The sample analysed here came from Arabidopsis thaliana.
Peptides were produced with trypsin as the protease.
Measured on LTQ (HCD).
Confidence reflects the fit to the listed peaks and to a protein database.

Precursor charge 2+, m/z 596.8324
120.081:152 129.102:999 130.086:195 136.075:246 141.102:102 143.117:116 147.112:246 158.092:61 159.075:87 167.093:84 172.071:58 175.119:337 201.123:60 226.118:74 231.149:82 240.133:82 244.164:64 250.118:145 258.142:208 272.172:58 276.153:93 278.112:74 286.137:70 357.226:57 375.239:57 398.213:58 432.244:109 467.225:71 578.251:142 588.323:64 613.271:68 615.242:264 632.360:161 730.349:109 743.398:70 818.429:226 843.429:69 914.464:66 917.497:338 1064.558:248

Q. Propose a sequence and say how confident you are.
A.
1. KFVE(cam)SLGVEK	probable

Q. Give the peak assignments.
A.
120.081  imm F
129.102  y1-H2O
130.086  y1-NH3
147.112  y1
258.142  y2-H2O
276.153  y2
286.137  int(GVE)
357.226  b3-H2O
375.239  b3
432.244  y4
588.323  precursor-NH3^2
632.360  y6
743.398  b6-H2O
818.429  b7
917.497  b8
1064.558  y9

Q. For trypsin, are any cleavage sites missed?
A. Count: 1. Location: after K1.